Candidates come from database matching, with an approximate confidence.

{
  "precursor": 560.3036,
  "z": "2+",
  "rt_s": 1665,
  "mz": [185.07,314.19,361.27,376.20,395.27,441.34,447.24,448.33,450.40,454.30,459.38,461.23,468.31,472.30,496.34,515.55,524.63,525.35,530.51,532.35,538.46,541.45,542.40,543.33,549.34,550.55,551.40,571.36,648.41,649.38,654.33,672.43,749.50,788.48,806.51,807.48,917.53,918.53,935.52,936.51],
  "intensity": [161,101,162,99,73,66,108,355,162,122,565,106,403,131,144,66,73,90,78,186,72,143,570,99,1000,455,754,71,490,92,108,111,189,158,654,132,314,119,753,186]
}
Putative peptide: AIEGTVTSSVR (prob. 0.99)
Modifications: none; Formula: C46H82N14O18; Precursor error: -0.5 ppm; Bond coverage: 8 of 10; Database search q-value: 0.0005; Observed mass: 1118.593 Da; Residues whose order the peaks leave open: S9-R11
Peak assignments:
ion	m/z
b2	185.07
b3	314.19
y3	361.27
y4	448.33
b5-H2O	454.30
y9 2+	468.31
b5	472.30
y10 2+	524.63
y5-NH3	532.35
y5	549.34
precursor-H2O 2+	551.40
b6	571.36
y6	648.41
y6 iso1	649.38
b7-H2O	654.33
b7	672.43
y7	749.50
y8-H2O	788.48
y8	806.51
y8 iso1	807.48
y9	935.52
y9 iso1	936.51

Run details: Cleaved with trypsin. These are CID spectra acquired on LTQ Orbitrap Velos. Fragments were measured at unit resolution, so match them within 0.5 m/z.